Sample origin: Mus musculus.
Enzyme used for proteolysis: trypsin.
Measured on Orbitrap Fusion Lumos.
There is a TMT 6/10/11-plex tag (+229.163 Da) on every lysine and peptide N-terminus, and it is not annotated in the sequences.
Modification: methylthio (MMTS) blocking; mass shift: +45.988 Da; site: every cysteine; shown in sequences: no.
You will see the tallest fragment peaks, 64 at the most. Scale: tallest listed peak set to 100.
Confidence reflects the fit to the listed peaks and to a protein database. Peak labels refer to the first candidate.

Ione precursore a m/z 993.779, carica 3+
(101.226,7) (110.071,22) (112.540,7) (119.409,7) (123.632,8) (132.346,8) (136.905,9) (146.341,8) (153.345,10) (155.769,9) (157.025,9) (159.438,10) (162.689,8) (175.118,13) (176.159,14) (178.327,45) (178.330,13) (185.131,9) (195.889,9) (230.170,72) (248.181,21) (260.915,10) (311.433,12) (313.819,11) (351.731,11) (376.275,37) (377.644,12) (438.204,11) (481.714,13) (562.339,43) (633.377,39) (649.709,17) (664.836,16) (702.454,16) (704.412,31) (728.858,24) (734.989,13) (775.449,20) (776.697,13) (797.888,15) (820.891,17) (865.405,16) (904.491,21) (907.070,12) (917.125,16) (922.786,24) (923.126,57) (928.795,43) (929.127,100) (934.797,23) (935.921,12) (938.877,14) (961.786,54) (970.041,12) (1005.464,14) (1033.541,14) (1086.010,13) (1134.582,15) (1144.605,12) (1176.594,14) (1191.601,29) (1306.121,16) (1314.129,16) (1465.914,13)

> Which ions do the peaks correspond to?
376.28	y1 +K
562.34	y3 +GE
633.38	y4 +A
704.41	y5 +A
775.45	y6 +A
904.49	y7 +E
1033.54	y8 +E
1134.58	y9 +T
1191.60	y10 +G
664.84	y11^2 +H
702.45	b2 +KD
351.73	b2^2
820.89	y15-H3PO4^2
110.07	H immonium
230.17	whole tag

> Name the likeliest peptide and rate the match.
#1 KDS(+79.97)EAGDGGS(+79.97)EHGTEEAAAGEK, probability 99%

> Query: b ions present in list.
b2.

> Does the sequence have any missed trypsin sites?
n = 1; after K1.

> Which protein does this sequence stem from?
Serine/threonine/tyrosine-interacting-like protein 2 (Styxl2, Q148W8), residues 553 to 574.

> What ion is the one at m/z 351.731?
The peak at m/z 351.731 is assigned to b2^2, which represents the first 2 residues (KD), charge 2+.